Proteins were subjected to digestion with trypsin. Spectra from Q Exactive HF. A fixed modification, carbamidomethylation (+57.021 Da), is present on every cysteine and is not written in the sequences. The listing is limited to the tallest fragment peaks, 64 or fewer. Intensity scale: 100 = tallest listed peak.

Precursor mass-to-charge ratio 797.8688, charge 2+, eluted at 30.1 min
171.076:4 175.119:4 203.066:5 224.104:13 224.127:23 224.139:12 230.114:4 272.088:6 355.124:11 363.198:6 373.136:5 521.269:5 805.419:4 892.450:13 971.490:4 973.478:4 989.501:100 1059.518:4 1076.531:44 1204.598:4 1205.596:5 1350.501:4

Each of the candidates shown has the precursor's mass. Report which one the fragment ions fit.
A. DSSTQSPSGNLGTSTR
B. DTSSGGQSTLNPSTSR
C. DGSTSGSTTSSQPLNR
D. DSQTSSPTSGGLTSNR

The answer is DSSTQSPSGNLGTSTR, option A. Count the b and y ions that match: 9 for A, 3 for B, 1 for C and 5 for D.

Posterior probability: 99%
Ions assigned: {"175.119": "y1", "203.066": "b2", "230.114": "int(TQ)", "272.088": "b3-H2O", "363.198": "y3", "373.136": "b4-H2O", "521.269": "y5", "805.419": "y8", "892.450": "y9", "971.490": "y10-H2O", "989.501": "y10", "1059.518": "y11-NH3", "1076.531": "y11", "1204.598": "y12", "1205.596": "y12 M+1"}